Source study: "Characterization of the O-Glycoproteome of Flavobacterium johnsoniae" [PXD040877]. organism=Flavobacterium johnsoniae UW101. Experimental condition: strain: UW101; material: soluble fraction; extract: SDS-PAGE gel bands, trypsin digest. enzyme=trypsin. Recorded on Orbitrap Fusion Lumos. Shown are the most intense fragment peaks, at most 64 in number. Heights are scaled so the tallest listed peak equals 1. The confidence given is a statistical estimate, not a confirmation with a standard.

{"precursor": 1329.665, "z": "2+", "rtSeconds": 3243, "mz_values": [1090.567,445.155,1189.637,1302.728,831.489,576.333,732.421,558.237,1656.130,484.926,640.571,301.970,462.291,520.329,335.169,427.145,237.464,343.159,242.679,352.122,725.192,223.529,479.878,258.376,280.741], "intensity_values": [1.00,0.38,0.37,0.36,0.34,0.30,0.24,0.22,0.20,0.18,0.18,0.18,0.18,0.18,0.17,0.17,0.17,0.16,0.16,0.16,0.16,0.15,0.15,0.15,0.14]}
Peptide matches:
1) VDDDVLDNLEEVLVGSDVGVNTTLK | 90%
Molecular formula: C113H188N28O45
Intensity explained: 58%
Cleavages seen: 8 of 24
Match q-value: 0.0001
Protein: Signal recognition particle receptor FtsY (ftsY, A5F9Y8)
Protein positions: 41-65
Taxon: Flavobacterium johnsoniae
Observed mass: 2657.315 Da
Order taken from the database: V1-D4, V5-V12, G15-D17, G19-V20, T22-K25
Peak labels:
| m/z | ion |
|---|---|
| 343.159 | internal LDN |
| 427.145 | b(4)-H2O+ |
| 445.155 | b(4)+ |
| 462.291 | y(4)+ |
| 576.333 | y(5)+ |
| 732.421 | y(7)+ |
| 831.489 | y(8)+ |
| 1090.567 | y(11)+ |
| 1189.637 | y(12)+ |
| 1302.728 | y(13)+ |